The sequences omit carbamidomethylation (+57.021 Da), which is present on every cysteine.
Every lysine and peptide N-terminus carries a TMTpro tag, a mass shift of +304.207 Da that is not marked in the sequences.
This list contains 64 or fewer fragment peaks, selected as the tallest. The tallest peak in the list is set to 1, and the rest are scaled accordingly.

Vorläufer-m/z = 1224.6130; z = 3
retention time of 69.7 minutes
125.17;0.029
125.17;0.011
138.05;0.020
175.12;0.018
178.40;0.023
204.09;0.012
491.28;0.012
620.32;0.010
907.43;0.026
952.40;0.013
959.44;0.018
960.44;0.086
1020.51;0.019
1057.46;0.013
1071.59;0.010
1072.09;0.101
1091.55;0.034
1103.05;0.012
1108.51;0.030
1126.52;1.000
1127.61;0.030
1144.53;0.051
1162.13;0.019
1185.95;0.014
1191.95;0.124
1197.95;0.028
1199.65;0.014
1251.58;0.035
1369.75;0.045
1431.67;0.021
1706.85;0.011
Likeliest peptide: ADEASELACPT[+79.9663]PKEDGLAQQQTQLNLR (high)
Mods: phosphorylation on T11
Chemical formula: C139[13C]14H254N39[15N]4O56PS
Monoisotopic mass: 3670.8159 Da
Explained intensity: 26%
Cleavages seen: 10 of 26
Source protein: Fatty acid synthase (FASN, P49327)
Residues: 2194-2220
Organism: Homo sapiens
Annotation: y1 175.12; b2 491.28; b3 620.32; b6 907.43; b7 1020.51; y16^2 1072.09; b8 1091.55; b15-H3PO4^2 1103.05; y18-H3PO4^2 1162.13; prec-H3PO4^3 1191.95; y10 1199.65; b9 1251.58; y12 1369.75; b11-H3PO4 1431.67

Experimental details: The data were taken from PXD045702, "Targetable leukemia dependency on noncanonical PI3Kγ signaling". The sample was prepared from Homo sapiens. Peptides were generated by digestion with trypsin. Tandem mass spectra were obtained on Orbitrap Fusion Lumos by means of HCD fragmentation.